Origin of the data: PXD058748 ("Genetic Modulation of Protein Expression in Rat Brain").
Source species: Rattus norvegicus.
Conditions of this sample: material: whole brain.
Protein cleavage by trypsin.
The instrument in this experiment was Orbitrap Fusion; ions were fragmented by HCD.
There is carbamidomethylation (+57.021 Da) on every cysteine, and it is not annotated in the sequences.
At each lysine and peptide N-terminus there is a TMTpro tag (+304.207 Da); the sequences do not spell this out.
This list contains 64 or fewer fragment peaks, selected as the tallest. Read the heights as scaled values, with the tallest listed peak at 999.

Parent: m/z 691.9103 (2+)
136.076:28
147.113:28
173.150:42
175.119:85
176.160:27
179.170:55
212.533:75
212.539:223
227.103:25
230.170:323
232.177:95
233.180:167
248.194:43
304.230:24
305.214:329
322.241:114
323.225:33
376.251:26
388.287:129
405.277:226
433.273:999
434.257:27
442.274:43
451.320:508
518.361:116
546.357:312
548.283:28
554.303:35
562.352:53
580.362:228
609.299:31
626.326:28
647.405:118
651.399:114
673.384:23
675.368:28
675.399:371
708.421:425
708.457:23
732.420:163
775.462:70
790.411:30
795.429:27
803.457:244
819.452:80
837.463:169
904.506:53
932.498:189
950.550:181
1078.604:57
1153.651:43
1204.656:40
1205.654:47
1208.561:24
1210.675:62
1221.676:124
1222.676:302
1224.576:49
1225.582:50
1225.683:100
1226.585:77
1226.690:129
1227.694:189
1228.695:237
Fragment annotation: 433.273: b1; 451.320: y1; 708.421: y4; 675.399: b3; 305.214: intact tag; 546.357: b2; 803.457: b5; 580.362: y2; 405.277: a1; 932.498: b6; 950.550: y6; 837.463: y5; 732.420: b4; 647.405: a3; 518.361: a2; 651.399: y3; 819.452: y5-H2O; 775.462: a5; 562.352: y2-H2O; 904.506: a6
Sequence: QLEGAEK
Est. probability: 99%
Molecular formula: C48[13C]14H105N11[15N]4O19
Theoretical neutral mass: 1381.8062 Da
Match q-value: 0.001
Measured neutral mass: 1381.806 Da